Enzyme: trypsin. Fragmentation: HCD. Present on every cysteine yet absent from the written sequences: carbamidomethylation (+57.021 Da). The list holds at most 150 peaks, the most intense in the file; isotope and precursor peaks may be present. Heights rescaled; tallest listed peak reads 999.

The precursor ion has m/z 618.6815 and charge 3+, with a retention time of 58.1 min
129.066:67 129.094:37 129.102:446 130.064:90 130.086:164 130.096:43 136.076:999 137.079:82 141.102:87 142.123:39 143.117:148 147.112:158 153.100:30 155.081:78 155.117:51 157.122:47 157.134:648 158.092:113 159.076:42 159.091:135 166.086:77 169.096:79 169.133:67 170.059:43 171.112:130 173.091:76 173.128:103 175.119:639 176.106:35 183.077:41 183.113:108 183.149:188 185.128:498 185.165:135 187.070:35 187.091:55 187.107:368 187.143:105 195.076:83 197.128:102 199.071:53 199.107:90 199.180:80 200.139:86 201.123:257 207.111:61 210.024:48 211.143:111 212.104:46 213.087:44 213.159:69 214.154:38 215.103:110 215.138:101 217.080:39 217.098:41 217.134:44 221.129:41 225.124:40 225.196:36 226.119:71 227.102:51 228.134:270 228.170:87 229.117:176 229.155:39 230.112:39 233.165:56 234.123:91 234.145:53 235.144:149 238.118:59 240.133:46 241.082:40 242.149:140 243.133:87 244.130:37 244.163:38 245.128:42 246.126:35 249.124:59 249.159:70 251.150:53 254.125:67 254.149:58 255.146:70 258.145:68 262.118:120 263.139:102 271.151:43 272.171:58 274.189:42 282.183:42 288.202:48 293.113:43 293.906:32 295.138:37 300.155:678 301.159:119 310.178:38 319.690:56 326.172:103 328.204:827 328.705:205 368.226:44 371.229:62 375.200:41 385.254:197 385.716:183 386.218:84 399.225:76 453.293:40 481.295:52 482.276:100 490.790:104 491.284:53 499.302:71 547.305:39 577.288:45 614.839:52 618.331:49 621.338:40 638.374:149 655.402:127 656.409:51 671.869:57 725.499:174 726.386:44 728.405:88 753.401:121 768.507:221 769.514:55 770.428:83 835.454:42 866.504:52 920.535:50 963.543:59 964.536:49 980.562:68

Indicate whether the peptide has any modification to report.
Yes, list deamidation on N11.

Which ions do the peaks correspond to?
| m/z | ion |
|---|---|
| 175.119 | y(1) |
| 288.202 | y(2) |
| 385.254 | y(3) |
| 655.402 | y(5) |
| 328.204 | y(5)++ |
| 770.428 | y(6) |
| 385.716 | y(6)++ |
| 980.562 | y(8) |
| 490.790 | y(8)++ |
| 614.839 | y(10)++ |
| 671.869 | y(11)++ |
| 728.405 | y(12)++ |
| 835.454 | y(14)++ |
| 185.128 | b(2) |
| 300.155 | b(3) |
| 399.225 | b(4) |
| 158.092 | y(1)-NH3 |
| 368.226 | y(3)-NH3 |
| 638.374 | y(5)-NH3 |
| 319.690 | y(5)-NH3++ |
| 753.401 | y(6)-NH3 |
| 963.543 | y(8)-NH3 |
| 482.276 | y(8)-NH3++ |
| 726.386 | b(13)-H2O++ |
| 157.134 | a(2) |
| 371.229 | a(4) |
| 326.172 | internal-PLN[+0.9840] |
| 375.200 | internal-LNF |
| 301.159 | b(3) M+1 |
| 328.705 | y(5)++ M+1 |
| 386.218 | y(6)++ M+1 |
| 656.409 | y(5) M+1 |

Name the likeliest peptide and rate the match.
ALDVLNFTPLN[+0.9840]NRPIR, 99%